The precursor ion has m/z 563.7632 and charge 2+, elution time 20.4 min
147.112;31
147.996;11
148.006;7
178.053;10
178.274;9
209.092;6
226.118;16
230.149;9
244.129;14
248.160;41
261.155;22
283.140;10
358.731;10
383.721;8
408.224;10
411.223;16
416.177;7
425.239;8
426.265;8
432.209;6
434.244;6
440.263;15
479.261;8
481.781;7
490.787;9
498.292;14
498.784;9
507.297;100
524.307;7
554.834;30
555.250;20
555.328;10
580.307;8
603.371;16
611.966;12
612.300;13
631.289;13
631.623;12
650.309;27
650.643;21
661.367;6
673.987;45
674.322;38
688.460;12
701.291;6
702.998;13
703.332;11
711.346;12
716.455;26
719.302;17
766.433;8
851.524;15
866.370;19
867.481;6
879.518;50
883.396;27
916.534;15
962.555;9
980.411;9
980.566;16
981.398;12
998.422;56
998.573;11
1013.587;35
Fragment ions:
mz,ion
147.11,y1
226.12,b2-18
244.13,b2
261.16,y2
283.14,b3-18
408.22,y3
416.18,b4
479.26,y4
555.25,prec-17^2
580.31,y5
701.29,b7-18
711.35,y6
719.30,b7
866.37,b8
883.40,y8
980.41,b9
981.40,y9-17
998.42,y9
Top candidate: KDGDMTAFNK
ID confidence: secure
Modifications: none | Elemental formula: C47H75N13O17S | Intensity explained: 28% | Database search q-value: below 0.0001 | Stretches of unproven order: G3-D4

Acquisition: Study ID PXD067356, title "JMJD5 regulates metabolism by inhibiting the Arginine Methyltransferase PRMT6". The study covers Homo sapiens and Mus musculus. Recorded for this sample: genotype: JMJD5 catalytically dead mutant. Peptides were produced with trypsin as the protease. Instrument: Orbitrap Fusion Lumos (fragmentation by HCD).